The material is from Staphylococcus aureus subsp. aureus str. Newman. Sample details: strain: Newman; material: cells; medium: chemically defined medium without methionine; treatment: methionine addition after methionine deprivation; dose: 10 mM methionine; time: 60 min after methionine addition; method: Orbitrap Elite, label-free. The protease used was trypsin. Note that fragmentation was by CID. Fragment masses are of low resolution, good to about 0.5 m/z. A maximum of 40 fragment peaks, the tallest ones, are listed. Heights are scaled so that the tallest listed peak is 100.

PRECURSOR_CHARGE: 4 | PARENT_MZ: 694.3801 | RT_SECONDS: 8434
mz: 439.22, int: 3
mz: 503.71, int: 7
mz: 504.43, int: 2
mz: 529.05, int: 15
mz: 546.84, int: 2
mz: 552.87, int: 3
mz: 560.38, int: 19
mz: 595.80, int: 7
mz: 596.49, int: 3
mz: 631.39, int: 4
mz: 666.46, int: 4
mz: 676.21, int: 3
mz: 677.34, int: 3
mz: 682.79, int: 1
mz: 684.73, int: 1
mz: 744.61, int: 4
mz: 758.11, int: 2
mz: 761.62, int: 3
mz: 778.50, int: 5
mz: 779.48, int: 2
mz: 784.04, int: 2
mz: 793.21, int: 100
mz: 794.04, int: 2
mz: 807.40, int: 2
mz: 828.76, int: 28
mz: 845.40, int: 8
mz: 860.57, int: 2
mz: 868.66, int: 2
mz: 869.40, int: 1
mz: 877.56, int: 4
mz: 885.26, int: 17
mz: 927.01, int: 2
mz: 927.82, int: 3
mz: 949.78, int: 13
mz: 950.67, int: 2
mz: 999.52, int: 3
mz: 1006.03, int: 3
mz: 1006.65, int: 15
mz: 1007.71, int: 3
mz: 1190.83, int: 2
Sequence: [+57.0215]-LANFGAFVEIAPGVQGLVHISEIAHK [85%] / something unlisted [15%]
Modified residues: carbamidomethylation on the N-terminus | Chemical formula: C128H200N34O35 | Mass error: -0.1 ppm | Matched intensity: 78% | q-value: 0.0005 | Protein's organism: Staphylococcus aureus | Stretches of unproven order: L1-A2, N3-G5, G13-K26
Peak assignments:
| m/z | ion |
|---|---|
| 793.21 | y15++ |
| 828.76 | y16++ |
| 560.38 | b5+ |
| 885.26 | y17++ |
| 1006.65 | b9+ |
| 529.05 | y15+++ |
| 949.78 | y18++ |
| 845.40 | y24+++ |
| 778.50 | b7+ |
| 877.56 | b8+ |
| 744.61 | y14++ |
| 631.39 | b6+ |
| 1007.71 | b9+ isotope |
| 784.04 | y15-H2O++ |
| 779.48 | b7+ isotope |